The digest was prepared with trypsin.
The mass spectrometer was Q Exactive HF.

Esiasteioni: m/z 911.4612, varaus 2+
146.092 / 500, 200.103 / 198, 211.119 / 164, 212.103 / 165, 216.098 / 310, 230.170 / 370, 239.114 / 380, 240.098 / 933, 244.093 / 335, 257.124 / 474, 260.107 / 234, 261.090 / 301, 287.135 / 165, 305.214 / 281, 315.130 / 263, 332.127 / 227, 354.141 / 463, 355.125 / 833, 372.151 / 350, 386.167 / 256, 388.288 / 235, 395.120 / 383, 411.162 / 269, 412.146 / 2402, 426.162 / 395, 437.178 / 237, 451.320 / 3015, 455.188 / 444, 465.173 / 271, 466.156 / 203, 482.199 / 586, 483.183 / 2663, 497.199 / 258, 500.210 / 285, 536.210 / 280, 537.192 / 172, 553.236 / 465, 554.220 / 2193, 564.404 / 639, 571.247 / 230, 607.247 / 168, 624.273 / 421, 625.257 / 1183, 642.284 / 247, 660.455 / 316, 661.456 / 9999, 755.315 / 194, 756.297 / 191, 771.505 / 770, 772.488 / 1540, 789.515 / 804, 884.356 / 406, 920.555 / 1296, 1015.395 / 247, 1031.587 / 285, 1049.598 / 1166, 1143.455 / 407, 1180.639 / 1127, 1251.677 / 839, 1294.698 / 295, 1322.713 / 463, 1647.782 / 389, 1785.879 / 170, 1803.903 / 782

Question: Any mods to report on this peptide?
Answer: Yes, record a TMTpro tag on K14.

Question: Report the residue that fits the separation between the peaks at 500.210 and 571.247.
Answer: Spacing 71.037 -> alanine (A), residue mass 71.037.

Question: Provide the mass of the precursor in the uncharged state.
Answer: Using (m/z − 1.00728) × 2, the mass is 1820.908 Da.

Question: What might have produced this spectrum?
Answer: QQDGAAAMEMQPLK[TMTpro] [firm]

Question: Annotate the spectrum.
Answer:
451.32 y1 +K[TMTpro]
564.40 y2 +L
661.46 y3 +P
789.52 y4 +Q
920.56 y5 +M
1049.60 y6 +E
1180.64 y7 +M
1251.68 y8 +A
1322.71 y9 +A
257.12 b2 +QQ
372.15 b3 +D
500.21 b5 +GA
571.25 b6 +A
642.28 b7 +A
771.51 y4-H2O
772.49 y4-NH3
1031.59 y6-H2O
239.11 b2-H2O
240.10 b2-NH3
354.14 b3-H2O
355.13 b3-NH3
411.16 b4-H2O
412.15 b4-NH3
482.20 b5-H2O
483.18 b5-NH3
553.24 b6-H2O
554.22 b6-NH3
624.27 b7-H2O
625.26 b7-NH3
755.32 b8-H2O
756.30 b8-NH3
884.36 b9-H2O
1015.40 b10-H2O
1143.46 b11-H2O
200.10 internal-GAA
216.10 internal-QD-CO
244.09 internal-QD
260.11 internal-MQ
261.09 internal-ME
315.13 internal-DGAA
332.13 internal-AME
305.21 whole tag

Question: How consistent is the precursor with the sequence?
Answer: Theory gives m/z 911.4615; the error is then -0.4 ppm.